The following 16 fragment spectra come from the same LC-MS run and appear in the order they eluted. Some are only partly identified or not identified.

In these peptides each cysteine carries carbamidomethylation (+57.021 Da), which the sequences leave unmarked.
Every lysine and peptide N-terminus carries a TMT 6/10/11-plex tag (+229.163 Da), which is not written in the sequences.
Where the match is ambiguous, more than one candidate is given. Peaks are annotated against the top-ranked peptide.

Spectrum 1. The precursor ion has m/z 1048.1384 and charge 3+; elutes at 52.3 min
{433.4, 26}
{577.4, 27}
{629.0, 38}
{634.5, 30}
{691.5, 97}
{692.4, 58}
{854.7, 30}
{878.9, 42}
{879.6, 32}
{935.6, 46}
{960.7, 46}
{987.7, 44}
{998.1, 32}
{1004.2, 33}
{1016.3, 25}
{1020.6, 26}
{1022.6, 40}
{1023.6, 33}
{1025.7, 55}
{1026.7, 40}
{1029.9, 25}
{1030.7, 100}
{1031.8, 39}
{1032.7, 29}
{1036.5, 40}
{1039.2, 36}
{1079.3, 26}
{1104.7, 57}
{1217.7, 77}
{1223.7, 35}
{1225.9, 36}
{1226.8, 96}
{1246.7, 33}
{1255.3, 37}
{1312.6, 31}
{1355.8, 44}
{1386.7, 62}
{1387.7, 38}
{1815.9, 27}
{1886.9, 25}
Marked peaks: 433.4 y2 | 577.4 y4 | 634.5 y5 | 691.5 y6 | 854.7 y7 | 1025.7 y10 | 629.0 y13²⁺ | 878.9 y19²⁺ | 960.7 y20²⁺ | 1004.2 y21²⁺ | 1104.7 y24²⁺ | 935.6 b9 | 1022.6 b10 | 1223.7 b13 | 1386.7 b14 | 1815.9 b19 | 1886.9 b20 | 987.7 b21²⁺ | 1016.3 b22²⁺ | 1226.8 b27²⁺ | 1255.3 b28²⁺ | 1355.8 b31²⁺ | 1079.3 b24-H2O²⁺ | 1026.7 y10 M+1 | 1387.7 b14 M+1
Match: GGGSGFGGESGGSYGGGEEASGSGGGYGGGSGK (highly likely, 90%)
Calculated monoisotopic mass: 3141.3913 Da; Error: +0.6 ppm

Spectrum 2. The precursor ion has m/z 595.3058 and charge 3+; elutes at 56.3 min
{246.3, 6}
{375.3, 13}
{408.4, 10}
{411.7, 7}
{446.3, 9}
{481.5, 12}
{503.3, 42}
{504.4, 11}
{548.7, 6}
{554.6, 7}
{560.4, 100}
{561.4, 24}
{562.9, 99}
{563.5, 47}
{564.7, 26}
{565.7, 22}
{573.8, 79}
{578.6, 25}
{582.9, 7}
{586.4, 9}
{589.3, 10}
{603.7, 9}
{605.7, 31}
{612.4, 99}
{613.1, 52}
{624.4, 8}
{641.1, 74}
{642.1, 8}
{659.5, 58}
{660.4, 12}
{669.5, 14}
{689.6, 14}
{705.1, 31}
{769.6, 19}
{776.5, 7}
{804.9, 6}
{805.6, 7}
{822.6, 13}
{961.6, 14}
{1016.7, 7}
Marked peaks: 560.4 y4 | 659.5 y5 | 705.1 y13²⁺ | 689.6 b5 | 776.5 b6 | 562.9 b10²⁺ | 612.4 b11²⁺ | 804.9 b14²⁺ | 408.4 b7-H2O²⁺ | 603.7 b11-H2O²⁺ | 589.3 prec-H2O³⁺ | 561.4 y4 M+1 | 660.4 y5 M+1
Match: GSPMSSGGHPVDRNR at M+1 (more likely than not, 65%)

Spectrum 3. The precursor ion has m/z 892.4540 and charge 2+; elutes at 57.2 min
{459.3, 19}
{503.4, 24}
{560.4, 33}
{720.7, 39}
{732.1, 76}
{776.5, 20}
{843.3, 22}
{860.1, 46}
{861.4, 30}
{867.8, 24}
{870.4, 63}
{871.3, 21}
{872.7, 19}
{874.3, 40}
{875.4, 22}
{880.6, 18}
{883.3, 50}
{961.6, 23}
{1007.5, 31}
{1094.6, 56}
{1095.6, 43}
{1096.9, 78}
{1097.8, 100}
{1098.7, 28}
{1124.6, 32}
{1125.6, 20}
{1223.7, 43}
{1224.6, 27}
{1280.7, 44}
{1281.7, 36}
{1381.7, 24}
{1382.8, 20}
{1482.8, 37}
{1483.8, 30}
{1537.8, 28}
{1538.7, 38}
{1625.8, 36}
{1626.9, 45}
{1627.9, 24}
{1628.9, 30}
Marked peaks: no assignments
Match: unidentified

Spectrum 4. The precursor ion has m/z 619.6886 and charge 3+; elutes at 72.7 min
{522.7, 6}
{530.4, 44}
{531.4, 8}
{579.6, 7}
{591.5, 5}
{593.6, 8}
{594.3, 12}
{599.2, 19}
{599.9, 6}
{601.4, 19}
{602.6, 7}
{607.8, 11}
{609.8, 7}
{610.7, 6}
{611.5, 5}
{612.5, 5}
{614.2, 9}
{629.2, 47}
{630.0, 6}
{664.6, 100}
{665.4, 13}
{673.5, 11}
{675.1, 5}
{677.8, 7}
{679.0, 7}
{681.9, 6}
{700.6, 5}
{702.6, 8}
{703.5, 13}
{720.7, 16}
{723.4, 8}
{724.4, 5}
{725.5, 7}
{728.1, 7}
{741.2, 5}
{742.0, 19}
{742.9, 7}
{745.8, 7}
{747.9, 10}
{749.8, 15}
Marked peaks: 530.4 y3 | 601.4 y4 | 700.6 y5 | 629.2 b10²⁺ | 664.6 b11²⁺ | 531.4 y3 M+1 | 602.6 y4 M+1
Match: SGDVNVEINVAPGK (more likely than not, 70%)

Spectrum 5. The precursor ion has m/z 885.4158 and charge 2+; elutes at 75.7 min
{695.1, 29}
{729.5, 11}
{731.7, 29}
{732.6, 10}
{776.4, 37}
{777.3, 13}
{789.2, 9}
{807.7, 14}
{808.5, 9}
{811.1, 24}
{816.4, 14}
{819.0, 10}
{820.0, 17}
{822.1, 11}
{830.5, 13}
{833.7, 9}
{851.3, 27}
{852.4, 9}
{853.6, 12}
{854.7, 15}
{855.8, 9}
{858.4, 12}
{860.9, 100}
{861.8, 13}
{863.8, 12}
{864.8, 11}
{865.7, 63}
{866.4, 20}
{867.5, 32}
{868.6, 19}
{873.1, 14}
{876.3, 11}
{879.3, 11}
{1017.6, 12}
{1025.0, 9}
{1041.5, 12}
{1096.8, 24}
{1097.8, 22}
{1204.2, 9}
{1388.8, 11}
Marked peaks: 1041.5 y8 | 729.5 b4 | 1017.6 b6 | 1388.8 b9 | 876.3 prec-H2O²⁺
Match: QEIECQNQEYSL (more likely than not, 75%)

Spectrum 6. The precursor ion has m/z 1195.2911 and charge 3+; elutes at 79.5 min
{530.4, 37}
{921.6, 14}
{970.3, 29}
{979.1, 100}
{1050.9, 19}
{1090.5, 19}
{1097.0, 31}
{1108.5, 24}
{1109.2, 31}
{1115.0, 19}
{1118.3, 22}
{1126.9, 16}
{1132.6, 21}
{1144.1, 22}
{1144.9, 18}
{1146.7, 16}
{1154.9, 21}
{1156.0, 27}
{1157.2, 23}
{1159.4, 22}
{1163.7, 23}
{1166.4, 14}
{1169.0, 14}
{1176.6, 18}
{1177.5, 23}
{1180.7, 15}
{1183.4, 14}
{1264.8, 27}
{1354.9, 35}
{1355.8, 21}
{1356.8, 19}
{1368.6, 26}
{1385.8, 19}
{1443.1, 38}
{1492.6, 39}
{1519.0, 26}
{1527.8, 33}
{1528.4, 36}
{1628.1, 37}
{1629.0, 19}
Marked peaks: 530.4 y3 | 1156.0 y9 | 1628.1 y14 | 1097.0 b5 | 921.6 b12²⁺ | 979.1 b13²⁺ | 1264.8 b19²⁺ | 1385.8 b21²⁺ | 1492.6 b23²⁺ | 1527.8 b24²⁺ | 1126.9 y20-H2O²⁺ | 970.3 b13-H2O²⁺ | 1519.0 b24-H2O²⁺ | 1443.1 b22²⁺ or b8 | 1629.0 y14 M+1
Match: NHKEEMSQLTGQN[+0.9840]SGDVNVEINVAPGK (about even, 55%); else N[+0.9840]HKEEMSQLTGQNSGDVNVEINVAPGK (less likely, 15%); else NHKEEMSQ[+0.9840]LTGQNSGDVNVEINVAPGK (less likely, 10%); else NHKEEMSQLTGQ[+0.9840]NSGDVNVEINVAPGK (less likely, 5%)
Positional isomers that this scan does not fully resolve.

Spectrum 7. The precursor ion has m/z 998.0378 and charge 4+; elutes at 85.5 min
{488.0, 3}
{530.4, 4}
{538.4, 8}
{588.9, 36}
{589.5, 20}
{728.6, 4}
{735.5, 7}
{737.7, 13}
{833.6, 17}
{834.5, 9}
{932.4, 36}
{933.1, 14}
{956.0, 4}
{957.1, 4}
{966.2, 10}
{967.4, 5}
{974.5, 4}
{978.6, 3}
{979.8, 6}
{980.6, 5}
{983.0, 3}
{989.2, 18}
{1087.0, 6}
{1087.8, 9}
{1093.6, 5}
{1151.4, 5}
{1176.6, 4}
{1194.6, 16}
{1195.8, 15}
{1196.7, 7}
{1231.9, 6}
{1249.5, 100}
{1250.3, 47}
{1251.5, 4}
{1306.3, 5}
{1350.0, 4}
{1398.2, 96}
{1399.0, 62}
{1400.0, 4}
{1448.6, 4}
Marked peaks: 737.7 y9²⁺ | 1087.8 y16²⁺ | 833.6 y19³⁺ | 1350.0 y21²⁺ | 1398.2 y22²⁺ | 735.5 b5 | 1093.6 b9 | 1194.6 b10 | 1176.6 b10-H2O | 1249.5 y19²⁺ or b23-H2O²⁺ | 1195.8 b10 M+1
Match: SDSSEVSATTPSLPVQPQ[+0.9840]STQASLQTSDPVKK (less likely, 35%); else SDSSEVSATTPSLPVQ[+0.9840]PQSTQASLQTSDPVKK (less likely, 15%); else SDSSEVSATTPSLPVQPQSTQ[+0.9840]ASLQTSDPVKK (less likely, 15%); else SDSSEVSATTPSLPVQPQSTQASLQ[+0.9840]TSDPVKK (less likely, 10%)
Positional isomers that this scan does not fully resolve.

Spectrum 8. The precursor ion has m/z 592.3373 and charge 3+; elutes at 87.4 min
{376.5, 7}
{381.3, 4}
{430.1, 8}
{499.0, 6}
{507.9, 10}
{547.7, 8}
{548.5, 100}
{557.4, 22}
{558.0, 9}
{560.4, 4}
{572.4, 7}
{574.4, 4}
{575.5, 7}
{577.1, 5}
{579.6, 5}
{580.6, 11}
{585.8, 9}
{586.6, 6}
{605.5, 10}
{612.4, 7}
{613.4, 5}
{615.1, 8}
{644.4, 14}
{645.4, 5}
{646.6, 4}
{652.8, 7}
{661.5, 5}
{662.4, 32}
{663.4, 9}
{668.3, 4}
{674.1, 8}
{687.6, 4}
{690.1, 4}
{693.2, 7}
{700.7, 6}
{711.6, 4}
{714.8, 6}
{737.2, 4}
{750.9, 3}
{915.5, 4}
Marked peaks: 376.5 y1 | 605.5 y3 | 662.4 y4 | 507.9 b7²⁺ | 557.4 b8²⁺ | 585.8 b9²⁺ | 700.7 b11²⁺ | 644.4 y4-H2O | 548.5 b8-H2O²⁺ | 645.4 y4-H2O M+1 | 663.4 y4 M+1
Match: DQIVDLTVGNN[+0.9840]K (about even, 55%); else DQIVDLTVGN[+0.9840]NK (less likely, 30%)
Positional isomers that this scan does not fully resolve.

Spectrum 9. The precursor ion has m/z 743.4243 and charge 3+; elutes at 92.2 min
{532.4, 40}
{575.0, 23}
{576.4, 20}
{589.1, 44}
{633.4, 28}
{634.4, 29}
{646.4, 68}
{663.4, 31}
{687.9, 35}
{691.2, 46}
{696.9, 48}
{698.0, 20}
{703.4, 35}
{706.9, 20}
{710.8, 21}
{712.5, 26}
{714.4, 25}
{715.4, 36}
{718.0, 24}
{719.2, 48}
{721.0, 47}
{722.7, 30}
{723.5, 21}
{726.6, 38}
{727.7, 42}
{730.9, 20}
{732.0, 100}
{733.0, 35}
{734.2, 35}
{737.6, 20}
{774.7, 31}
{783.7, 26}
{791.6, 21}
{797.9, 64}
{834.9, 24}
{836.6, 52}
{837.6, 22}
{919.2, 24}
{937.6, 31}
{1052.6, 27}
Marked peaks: no assignments
Match: unidentified

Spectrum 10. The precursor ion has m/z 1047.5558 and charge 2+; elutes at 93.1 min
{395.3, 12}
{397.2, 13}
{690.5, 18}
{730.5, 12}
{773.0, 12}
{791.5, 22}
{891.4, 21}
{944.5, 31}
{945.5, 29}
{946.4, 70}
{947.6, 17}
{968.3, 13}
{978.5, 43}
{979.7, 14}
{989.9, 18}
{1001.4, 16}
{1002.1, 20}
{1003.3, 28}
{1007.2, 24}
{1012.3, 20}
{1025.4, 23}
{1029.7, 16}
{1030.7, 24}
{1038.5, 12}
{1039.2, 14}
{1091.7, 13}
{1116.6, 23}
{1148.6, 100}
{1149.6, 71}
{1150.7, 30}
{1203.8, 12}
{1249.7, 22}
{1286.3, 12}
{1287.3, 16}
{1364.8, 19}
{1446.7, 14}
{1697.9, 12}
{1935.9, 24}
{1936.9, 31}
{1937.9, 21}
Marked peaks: 891.4 y6 | 978.5 y7 | 1091.7 y8 | 1364.8 y10 | 730.5 b6 | 1116.6 b9 | 1203.8 b10 | 1446.7 b12 | 1038.5 prec-H2O²⁺ | 979.7 y7 M+1
Match: AAAGTECLISGWGNTK (highly likely, 90%)
Calculated monoisotopic mass: 2093.0981 Da; Error: -0.5 ppm

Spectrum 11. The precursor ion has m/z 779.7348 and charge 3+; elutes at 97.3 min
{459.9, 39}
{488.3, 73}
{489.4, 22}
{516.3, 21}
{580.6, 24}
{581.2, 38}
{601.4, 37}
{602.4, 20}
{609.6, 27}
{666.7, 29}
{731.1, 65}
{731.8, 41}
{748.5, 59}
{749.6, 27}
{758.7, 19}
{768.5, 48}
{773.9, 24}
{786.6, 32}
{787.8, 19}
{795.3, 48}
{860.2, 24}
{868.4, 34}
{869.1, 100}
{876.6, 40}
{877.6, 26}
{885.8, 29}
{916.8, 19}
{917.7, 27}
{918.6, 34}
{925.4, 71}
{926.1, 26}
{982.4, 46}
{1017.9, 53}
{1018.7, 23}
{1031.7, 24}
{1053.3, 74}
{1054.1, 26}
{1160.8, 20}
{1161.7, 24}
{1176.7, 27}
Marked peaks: no assignments
Match: unassigned

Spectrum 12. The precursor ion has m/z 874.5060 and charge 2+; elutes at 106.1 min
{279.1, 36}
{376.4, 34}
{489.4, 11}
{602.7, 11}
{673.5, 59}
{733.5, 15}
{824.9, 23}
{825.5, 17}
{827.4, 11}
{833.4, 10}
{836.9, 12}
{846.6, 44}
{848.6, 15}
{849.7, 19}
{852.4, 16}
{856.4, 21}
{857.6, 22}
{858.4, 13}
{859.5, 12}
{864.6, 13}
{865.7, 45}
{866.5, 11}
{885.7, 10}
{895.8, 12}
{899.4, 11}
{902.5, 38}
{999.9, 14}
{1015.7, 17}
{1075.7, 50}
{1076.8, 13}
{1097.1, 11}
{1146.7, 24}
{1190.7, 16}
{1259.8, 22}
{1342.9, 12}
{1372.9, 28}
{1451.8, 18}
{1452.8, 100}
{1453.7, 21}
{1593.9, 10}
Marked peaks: 376.4 y1 | 489.4 y2 | 602.7 y3 | 733.5 y4 | 846.6 y5 | 1075.7 y7 | 1190.7 y8 | 673.5 b4 | 902.5 b6 | 1015.7 b7 | 1146.7 b8 | 1259.8 b9 | 1372.9 b10 | 865.7 prec-H2O²⁺ | 1076.8 y7 M+1
Match: NTLDNDIMLIK (almost certain, 99%)
Calculated monoisotopic mass: 1746.9956 Da; Error: +1.1 ppm

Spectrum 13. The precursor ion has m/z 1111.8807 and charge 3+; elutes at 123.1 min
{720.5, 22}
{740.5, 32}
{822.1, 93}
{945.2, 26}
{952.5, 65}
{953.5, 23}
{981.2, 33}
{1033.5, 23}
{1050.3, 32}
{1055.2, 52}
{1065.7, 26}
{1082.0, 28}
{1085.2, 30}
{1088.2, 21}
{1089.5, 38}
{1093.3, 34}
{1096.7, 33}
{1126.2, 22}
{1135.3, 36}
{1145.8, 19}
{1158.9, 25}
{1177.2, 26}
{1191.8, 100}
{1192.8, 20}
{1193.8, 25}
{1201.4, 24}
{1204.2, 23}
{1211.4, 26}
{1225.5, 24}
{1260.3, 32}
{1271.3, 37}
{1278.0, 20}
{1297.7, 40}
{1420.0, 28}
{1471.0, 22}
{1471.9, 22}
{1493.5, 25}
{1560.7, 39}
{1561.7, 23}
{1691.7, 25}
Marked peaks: 740.5 y6 | 952.5 y8 | 1065.7 y9 | 1225.5 y10 | 1560.7 y13 | 1691.7 y14 | 822.1 b12²⁺ | 945.2 b14²⁺ | 1055.2 b16²⁺ | 1135.3 b17²⁺ | 1191.8 b18²⁺ | 1297.7 b20²⁺ | 1420.0 b22²⁺ | 1493.5 b23²⁺ | 1126.2 b17-H2O²⁺ | 953.5 y8 M+1 | 1561.7 y13 M+1
Match: VFHYVLDNLVNVMN[+0.9840]GYCLPDPFFSSR (highly likely, 85%)
Calculated monoisotopic mass: 3332.6201 Da; Error: +0.0 ppm

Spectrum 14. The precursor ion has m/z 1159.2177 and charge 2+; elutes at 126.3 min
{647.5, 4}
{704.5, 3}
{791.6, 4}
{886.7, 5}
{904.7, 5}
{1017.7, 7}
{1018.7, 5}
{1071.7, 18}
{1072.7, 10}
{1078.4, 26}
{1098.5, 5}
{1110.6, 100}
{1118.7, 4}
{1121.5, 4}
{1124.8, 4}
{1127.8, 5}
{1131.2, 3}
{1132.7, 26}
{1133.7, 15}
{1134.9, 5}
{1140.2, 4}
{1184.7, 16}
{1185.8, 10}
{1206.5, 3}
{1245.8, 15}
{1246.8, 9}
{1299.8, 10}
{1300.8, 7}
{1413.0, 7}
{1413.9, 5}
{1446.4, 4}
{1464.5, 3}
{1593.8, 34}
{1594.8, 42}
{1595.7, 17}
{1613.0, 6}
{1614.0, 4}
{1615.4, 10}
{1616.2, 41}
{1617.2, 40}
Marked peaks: 647.5 y4 | 1071.7 y8 | 1184.7 y9 | 1299.8 y10 | 1413.0 y11 | 1613.0 y13 | 704.5 b4 | 791.6 b5 | 904.7 b6 | 1017.7 b7 | 1132.7 b8 | 1245.8 b9 | 886.7 b6-H2O | 1018.7 b7 M+1 | 1072.7 y8 M+1 | 1133.7 b8 M+1 | 1185.8 y9 M+1 | 1246.8 b9 M+1 | 1300.8 y10 M+1 | 1413.9 y11 M+1 | 1614.0 y13 M+1
Match: LTFLSLLDLPLTIAAEK at M+1 (highly likely, 90%)
Calculated monoisotopic mass: 2315.4122 Da

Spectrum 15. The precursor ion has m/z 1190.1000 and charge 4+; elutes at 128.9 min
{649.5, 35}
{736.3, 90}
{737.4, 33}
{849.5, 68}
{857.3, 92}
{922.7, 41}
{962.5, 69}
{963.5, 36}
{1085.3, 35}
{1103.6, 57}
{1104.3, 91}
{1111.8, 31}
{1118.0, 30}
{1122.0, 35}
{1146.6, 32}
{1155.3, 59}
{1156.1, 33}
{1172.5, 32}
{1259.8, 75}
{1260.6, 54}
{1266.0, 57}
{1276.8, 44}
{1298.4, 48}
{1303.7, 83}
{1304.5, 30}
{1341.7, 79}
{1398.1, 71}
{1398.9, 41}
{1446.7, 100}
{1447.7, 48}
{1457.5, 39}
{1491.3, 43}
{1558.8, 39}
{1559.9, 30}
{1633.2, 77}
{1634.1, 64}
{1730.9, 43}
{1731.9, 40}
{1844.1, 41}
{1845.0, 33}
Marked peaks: 736.3 y6 | 849.5 y7 | 962.5 y8 | 1111.8 y19²⁺ | 1155.3 y20²⁺ | 1457.5 y25²⁺ | 1558.8 b11 | 1730.9 b13 | 1398.1 b22²⁺ | 1633.2 b26²⁺ | 1844.1 b14 or y32²⁺ | 737.4 y6 M+1 | 963.5 y8 M+1 | 1559.9 b11 M+1 | 1731.9 b13 M+1
Match: LDNLQQEIDFLTALYQAELSQMQTQISETNVILSMDNNR at M+1 (highly likely, 85%)
Calculated monoisotopic mass: 4755.3574 Da

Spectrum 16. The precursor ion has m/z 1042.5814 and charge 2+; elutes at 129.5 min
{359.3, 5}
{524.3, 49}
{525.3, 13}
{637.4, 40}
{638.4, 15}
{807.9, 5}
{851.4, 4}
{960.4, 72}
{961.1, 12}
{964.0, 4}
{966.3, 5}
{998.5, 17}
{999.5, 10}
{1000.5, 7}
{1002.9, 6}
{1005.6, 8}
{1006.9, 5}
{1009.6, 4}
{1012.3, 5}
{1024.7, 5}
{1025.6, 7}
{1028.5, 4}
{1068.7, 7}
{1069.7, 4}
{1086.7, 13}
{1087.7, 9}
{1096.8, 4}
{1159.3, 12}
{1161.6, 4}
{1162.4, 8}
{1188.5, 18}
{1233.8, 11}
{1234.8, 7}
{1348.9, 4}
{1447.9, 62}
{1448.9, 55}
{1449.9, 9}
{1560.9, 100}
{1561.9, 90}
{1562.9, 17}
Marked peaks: 524.3 y4 | 637.4 y5 | 851.4 y7 | 998.5 y8 | 1086.7 b8 | 1233.8 b9 | 1348.9 b10 | 1447.9 b11 | 1560.9 b12 | 1068.7 b8-H2O | 525.3 y4 M+1 | 999.5 y8 M+1 | 1069.7 b8-H2O M+1 | 1087.7 b8 M+1 | 1234.8 b9 M+1 | 1448.9 b11 M+1 | 1561.9 b12 M+1
Match: LILSETSIFDVLPNFF (highly likely, 90%)
Calculated monoisotopic mass: 2083.1444 Da; Error: +1.8 ppm

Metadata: Origin (species): Mus musculus. Sample conditions: strain: CL4 TCR transgenic BALB/c; material: CD8+ cytotoxic T cells; medium: IL-2 medium; extract: streptavidin pull-down of APEX2 biotinylated proteins. The peptides come from proteins digested with trypsin. Recorded with CID fragmentation (instrument: Orbitrap Fusion). The fragment scans are low resolution (about ±0.5 m/z).